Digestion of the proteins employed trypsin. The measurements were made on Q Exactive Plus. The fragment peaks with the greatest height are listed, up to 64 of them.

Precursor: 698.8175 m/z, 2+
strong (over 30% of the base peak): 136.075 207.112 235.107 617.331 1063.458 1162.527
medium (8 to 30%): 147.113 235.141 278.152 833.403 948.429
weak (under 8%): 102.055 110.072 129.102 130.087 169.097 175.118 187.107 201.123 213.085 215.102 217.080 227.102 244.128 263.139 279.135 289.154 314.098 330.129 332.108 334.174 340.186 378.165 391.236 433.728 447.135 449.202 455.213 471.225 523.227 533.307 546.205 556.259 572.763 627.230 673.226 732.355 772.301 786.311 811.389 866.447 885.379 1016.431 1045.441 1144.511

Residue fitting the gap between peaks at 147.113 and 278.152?
Measured gap 131.039 versus residue mass 131.040: a match to methionine (M).

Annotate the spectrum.
mz,ion
147.113,y1
278.152,y2
391.236,y3
617.331,y5
732.355,y6
833.403,y7
948.429,y8
1063.458,y9
1162.527,y10
235.107,b2
334.174,b3
449.202,b4
129.102,y1-H2O
130.087,y1-NH3
1045.441,y9-H2O
523.227,y9-H2O(2+)
1144.511,y10-H2O
572.763,y10-H2O(2+)
207.112,a2
187.107,internal VD-CO
213.085,internal DP
215.102,internal VD
217.080,internal DT
227.102,internal PE
263.139,internal YV
314.098,internal DDT-H2O
330.129,internal VDD
332.108,internal DDT
340.186,internal PEI
378.165,internal YVD
447.135,internal DDTD
455.213,internal DPEI
471.225,internal PEIM
102.055,immonium E
136.075,immonium Y

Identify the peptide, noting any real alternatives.
AYVDDTDPEIMK (99%)

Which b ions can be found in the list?
b2, b3 and b4.

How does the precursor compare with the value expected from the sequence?
Theoretical m/z 698.8187; mass error -1.7 ppm.

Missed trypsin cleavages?
None present.

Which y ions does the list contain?
y1, y2, y3, y5, y6, y7, y8, y9 and y10.